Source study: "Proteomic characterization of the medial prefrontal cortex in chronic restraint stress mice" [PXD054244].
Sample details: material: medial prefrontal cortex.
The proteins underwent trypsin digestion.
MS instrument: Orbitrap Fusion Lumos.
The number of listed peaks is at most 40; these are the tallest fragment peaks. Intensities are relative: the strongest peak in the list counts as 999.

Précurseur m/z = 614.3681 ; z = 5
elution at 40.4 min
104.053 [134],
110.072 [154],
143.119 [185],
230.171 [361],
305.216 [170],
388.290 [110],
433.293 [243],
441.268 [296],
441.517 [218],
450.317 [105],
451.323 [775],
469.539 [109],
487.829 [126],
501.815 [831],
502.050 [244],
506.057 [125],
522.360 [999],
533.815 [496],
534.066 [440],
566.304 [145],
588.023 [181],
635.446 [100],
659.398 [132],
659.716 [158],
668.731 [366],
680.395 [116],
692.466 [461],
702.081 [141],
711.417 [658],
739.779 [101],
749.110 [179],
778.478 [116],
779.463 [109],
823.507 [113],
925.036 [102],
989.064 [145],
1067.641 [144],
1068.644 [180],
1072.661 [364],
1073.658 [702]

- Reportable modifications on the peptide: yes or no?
  Yes, the peptide is modified: a TMTpro tag on the N-terminus, a TMTpro tag on K2, a TMTpro tag on K6 and a TMTpro tag on K16.

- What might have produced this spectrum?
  {"(tmtpro)-QK(tmtpro)HPDK(tmtpro)DLEQLMGIAK(tmtpro)": 0.99}

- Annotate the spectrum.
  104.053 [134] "M immonium",
110.072 [154] "H immonium",
143.119 [185] "unknown",
230.171 [361] "unknown",
305.216 [170] "cleaved tag",
388.290 [110] "unknown",
433.293 [243] "b2(2+)",
441.268 [296] "unknown",
441.517 [218] "unknown",
450.317 [105] "unknown",
451.323 [775] "y1",
469.539 [109] "unknown",
487.829 [126] "unknown",
501.815 [831] "unknown",
502.050 [244] "unknown",
506.057 [125] "unknown",
522.360 [999] "y2",
533.815 [496] "unknown",
534.066 [440] "unknown",
566.304 [145] "unknown",
588.023 [181] "b7(3+)",
635.446 [100] "y3",
659.398 [132] "unknown",
659.716 [158] "unknown",
668.731 [366] "b9(3+)",
680.395 [116] "unknown",
692.466 [461] "y4",
702.081 [141] "unknown",
711.417 [658] "y10(2+)",
739.779 [101] "unknown",
749.110 [179] "b11(3+)",
778.478 [116] "unknown",
779.463 [109] "unknown",
823.507 [113] "y5",
925.036 [102] "unknown",
989.064 [145] "unknown",
1067.641 [144] "unknown",
1068.644 [180] "unknown",
1072.661 [364] "unknown",
1073.658 [702] "unknown"

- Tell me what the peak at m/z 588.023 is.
  The ion b7(3+) gives the peak at m/z 588.023; it corresponds to the first 7 residues (QKHPDKD), charge 3+.

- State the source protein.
  Sodium/calcium exchanger 2 (Slc8a2, Q8K596), residues 324 to 339 (other genes whose proteins hold it: 1).

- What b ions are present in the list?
  b2, b7, b9 and b11.